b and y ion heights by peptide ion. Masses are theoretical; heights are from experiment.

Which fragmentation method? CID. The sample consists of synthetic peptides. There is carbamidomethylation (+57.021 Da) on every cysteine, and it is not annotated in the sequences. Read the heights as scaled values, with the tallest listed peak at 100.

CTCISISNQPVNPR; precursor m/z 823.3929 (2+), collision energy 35
1. 262.086	1 [b2]
2. 272.172	22 [y2]
3. 386.215	16 [y3]
4. 422.116	7 [b3]
5. 485.283	2 [y4]
6. 512.780	4 [y9(2+)]
7. 535.200	8 [b4]
8. 582.336	100 [y5]
9. 622.232	4 [b5]
10. 692.854	3 [y12(2+)]
11. 710.394	14 [y6]
12. 735.316	5 [b6]
13. 911.469	56 [y8]
14. 936.391	3 [b8]
15. 1024.553	13 [y9]
16. 1064.450	32 [b9]
17. 1111.585	36 [y10]
18. 1224.670	5 [y11]
19. 1260.571	11 [b11]
20. 1374.614	26 [b12]
21. 1384.700	3 [y12]

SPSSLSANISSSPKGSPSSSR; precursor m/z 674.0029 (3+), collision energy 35
1. 272.124	1 [b3]
2. 359.156	2 [b4]
3. 436.215	3 [y4]
4. 451.738	2 [y9(2+)]
5. 472.240	6 [b5]
6. 495.254	2 [y10(2+)]
7. 559.272	2 [b6]
8. 582.286	5 [y12(2+)]
9. 620.300	2 [y6]
10. 630.309	2 [b7]
11. 638.828	3 [y13(2+)]
12. 695.850	12 [y14(2+)]
13. 731.368	28 [y15(2+)]
14. 774.884	100 [y16(2+)]
15. 831.426	35 [y17(2+)]
16. 857.436	1 [b9]
17. 874.942	35 [y18(2+)]
18. 902.469	2 [y9]
19. 918.458	42 [y19(2+)]

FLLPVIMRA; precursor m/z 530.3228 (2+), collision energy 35
1. 245.644	4 [y4(2+)]
2. 246.156	4 [y2]
3. 261.160	49 [b2]
4. 343.705	12 [y6(2+)]
5. 374.244	33 [b3]
6. 377.197	5 [y3]
7. 400.247	46 [y7(2+)]
8. 456.789	9 [y8(2+)]
9. 471.297	10 [b4]
10. 485.799	74 [b8(2+)]
11. 490.281	5 [y4]
12. 570.365	2 [b5]
13. 683.449	3 [b6]
14. 686.402	100 [y6]
15. 799.486	21 [y7]
16. 814.490	4 [b7]
17. 970.591	3 [b8]

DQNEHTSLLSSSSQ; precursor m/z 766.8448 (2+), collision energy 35
1. 234.108	5 [y2]
2. 244.093	2 [b2]
3. 321.140	6 [y3]
4. 408.173	11 [y4]
5. 495.205	39 [y5]
6. 606.778	2 [b11(2+)]
7. 608.289	24 [y6]
8. 624.237	3 [b5]
9. 650.294	2 [b12(2+)]
10. 693.810	6 [b13(2+)]
11. 709.331	3 [y13(2+)]
12. 721.373	5 [y7]
13. 725.285	2 [b6]
14. 808.405	1 [y8]
15. 812.317	6 [b7]
16. 909.452	2 [y9]
17. 925.401	31 [b8]
18. 1038.485	100 [b9]
19. 1046.511	1 [y10]
20. 1125.517	31 [b10]
21. 1175.554	1 [y11]
22. 1212.549	12 [b11]
23. 1289.597	3 [y12]
24. 1299.581	17 [b12]
25. 1386.613	15 [b13]

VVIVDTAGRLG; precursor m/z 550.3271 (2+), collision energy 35
1. 189.123	11 [y2]
2. 199.144	22 [b2]
3. 312.228	28 [b3]
4. 345.224	11 [y3]
5. 402.246	56 [y4]
6. 411.297	23 [b4]
7. 451.259	27 [y9(2+)]
8. 456.269	100 [b9(2+)]
9. 473.283	17 [y5]
10. 500.793	3 [y10(2+)]
11. 512.811	51 [b10(2+)]
12. 526.324	11 [b5]
13. 574.331	22 [y6]
14. 627.371	11 [b6]
15. 689.358	54 [y7]
16. 698.408	27 [b7]
17. 755.430	9 [b8]
18. 788.426	46 [y8]
19. 901.510	62 [y9]
20. 911.531	80 [b9]

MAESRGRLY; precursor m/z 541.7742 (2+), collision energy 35
1. 182.081	3 [y1]
2. 203.085	6 [b2]
3. 295.165	18 [y2]
4. 332.127	5 [b3]
5. 376.214	100 [y6(2+)]
6. 394.695	35 [b7(2+)]
7. 440.735	5 [y7(2+)]
8. 451.266	11 [y3]
9. 476.254	5 [y8(2+)]
10. 508.288	15 [y4]
11. 575.261	5 [b5]

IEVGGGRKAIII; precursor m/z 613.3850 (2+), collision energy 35
1. 243.134	21 [b2]
2. 245.186	15 [y2]
3. 342.202	5 [b3]
4. 357.255	19 [y6(2+)]
5. 358.270	11 [y3]
6. 385.766	3 [y7(2+)]
7. 399.224	3 [b4]
8. 414.277	5 [y8(2+)]
9. 429.307	5 [y4]
10. 434.754	5 [b9(2+)]
11. 442.787	26 [y9(2+)]
12. 456.245	5 [b5]
13. 491.296	35 [b10(2+)]
14. 492.322	100 [y10(2+)]
15. 513.267	8 [b6]
16. 547.838	74 [b11(2+)]
17. 557.402	68 [y5]
18. 669.368	3 [b7]
19. 713.503	3 [y6]
20. 770.525	8 [y7]
21. 797.463	8 [b8]
22. 827.546	13 [y8]
23. 868.500	11 [b9]
24. 884.568	44 [y9]
25. 981.584	21 [b10]
26. 983.636	29 [y10]
27. 1094.668	3 [b11]

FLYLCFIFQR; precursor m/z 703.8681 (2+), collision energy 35
1. 261.160	18 [b2]
2. 303.178	6 [y2]
3. 424.223	49 [b3]
4. 435.718	10 [y6(2+)]
5. 450.246	43 [y3]
6. 492.260	8 [y7(2+)]
7. 537.307	20 [b4]
8. 563.330	41 [y4]
9. 573.792	75 [y8(2+)]
10. 630.334	22 [y9(2+)]
11. 697.338	4 [b5]
12. 710.398	47 [y5]
13. 844.406	27 [b6]
14. 870.429	100 [y6]
15. 957.490	33 [b7]
16. 983.513	69 [y7]
17. 1104.559	20 [b8]
18. 1146.576	41 [y8]
19. 1232.617	12 [b9]

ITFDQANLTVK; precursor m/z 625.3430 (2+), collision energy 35
1. 215.139	8 [b2]
2. 246.181	2 [y2]
3. 347.229	9 [y3]
4. 444.743	1 [y8(2+)]
5. 460.313	6 [y4]
6. 477.234	8 [b4]
7. 518.277	100 [y9(2+)]
8. 568.801	25 [y10(2+)]
9. 574.356	9 [y5]
10. 605.293	8 [b5]
11. 645.393	19 [y6]
12. 676.330	2 [b6]
13. 773.452	15 [y7]
14. 790.373	3 [b7]
15. 888.479	32 [y8]
16. 903.457	4 [b8]
17. 1004.505	1 [b9]
18. 1035.547	40 [y9]
19. 1103.573	3 [b10]
20. 1136.595	4 [y10]

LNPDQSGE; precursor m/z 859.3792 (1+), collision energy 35
1. 568.273	8 [b5]
2. 632.252	100 [y6]
3. 655.305	6 [b6]
4. 712.326	6 [b7]
5. 746.295	3 [y7]

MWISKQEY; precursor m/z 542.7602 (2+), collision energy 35
1. 182.081	8 [y1]
2. 311.124	1 [y2]
3. 318.127	67 [b2]
4. 431.211	18 [b3]
5. 439.182	2 [y3]
6. 452.223	13 [b7(2+)]
7. 477.240	6 [y7(2+)]
8. 518.243	6 [b4]
9. 567.277	7 [y4]
10. 646.338	2 [b5]
11. 654.309	48 [y5]
12. 767.393	100 [y6]
13. 774.397	5 [b6]
14. 903.439	20 [b7]
15. 953.473	9 [y7]

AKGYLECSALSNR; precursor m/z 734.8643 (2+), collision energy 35
1. 257.161	2 [b3]
2. 289.162	5 [y2]
3. 376.194	26 [y3]
4. 404.193	1 [y7(2+)]
5. 411.694	1 [b7(2+)]
6. 420.224	9 [b4]
7. 455.210	1 [b8(2+)]
8. 489.278	22 [y4]
9. 490.729	15 [b9(2+)]
10. 525.256	2 [y9(2+)]
11. 533.308	18 [b5]
12. 547.271	2 [b10(2+)]
13. 560.315	17 [y5]
14. 606.788	2 [y10(2+)]
15. 635.298	3 [y11(2+)]
16. 647.347	29 [y6]
17. 662.351	22 [b6]
18. 699.346	21 [y12(2+)]
19. 807.378	77 [y7]
20. 822.381	9 [b7]
21. 909.413	6 [b8]
22. 936.420	98 [y8]
23. 980.451	12 [b9]
24. 1049.504	77 [y9]
25. 1093.535	22 [b10]
26. 1180.567	6 [b11]
27. 1212.568	22 [y10]
28. 1269.589	100 [y11]
29. 1294.610	5 [b12]

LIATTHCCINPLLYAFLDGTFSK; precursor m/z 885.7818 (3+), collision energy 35
1. 298.213	2 [b3]
2. 319.187	2 [b6(2+)]
3. 327.658	3 [y6(2+)]
4. 381.213	18 [y3]
5. 384.200	4 [y7(2+)]
6. 399.260	7 [b4]
7. 457.735	4 [y8(2+)]
8. 479.218	4 [b8(2+)]
9. 482.261	17 [y4]
10. 493.253	2 [y9(2+)]
11. 500.308	18 [b5]
12. 535.760	4 [b9(2+)]
13. 539.282	46 [y5]
14. 574.785	9 [y10(2+)]
15. 592.781	15 [b10(2+)]
16. 631.327	13 [y11(2+)]
17. 637.367	13 [b6]
18. 641.308	37 [b11(2+)]
19. 654.309	70 [y6]
20. 687.869	10 [y12(2+)]
21. 697.850	72 [b12(2+)]
22. 736.395	27 [y13(2+)]
23. 754.392	100 [b13(2+)]
24. 767.393	60 [y7]
25. 793.417	28 [y14(2+)]
26. 797.397	22 [b7]
27. 835.923	81 [b14(2+)]
28. 849.959	38 [y15(2+)]
29. 871.442	89 [b15(2+)]
30. 914.462	84 [y8]
31. 929.974	11 [y16(2+)]
32. 944.976	94 [b16(2+)]
33. 957.428	22 [b8]
34. 985.499	57 [y9]
35. 1001.518	94 [b17(2+)]
36. 1009.989	9 [y17(2+)]
37. 1059.031	42 [b18(2+)]
38. 1070.512	18 [b9]
39. 1078.519	42 [y18(2+)]
40. 1087.542	33 [b19(2+)]
41. 1129.043	19 [y19(2+)]
42. 1138.066	61 [b20(2+)]
43. 1148.562	87 [y10]
44. 1179.567	10 [y20(2+)]
45. 1184.555	42 [b10]
46. 1211.600	39 [b21(2+)]
47. 1215.085	16 [y21(2+)]
48. 1255.116	36 [b22(2+)]
49. 1261.646	30 [y11]
50. 1271.627	10 [y22(2+)]
51. 1281.608	8 [b11]
52. 1374.730	2 [y12]
53. 1394.692	9 [b12]
54. 1471.783	6 [y13]
55. 1507.776	6 [b13]
56. 1670.839	3 [b14]

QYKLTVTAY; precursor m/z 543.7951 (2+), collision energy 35
1. 182.081	50 [y1]
2. 253.118	21 [y2]
3. 354.166	32 [y3]
4. 417.740	4 [b7(2+)]
5. 453.234	100 [y4]
6. 479.766	4 [y8(2+)]
7. 634.356	4 [b5]
8. 667.366	4 [y6]
9. 733.424	18 [b6]
10. 795.461	7 [y7]
11. 834.472	14 [b7]
12. 905.509	54 [b8]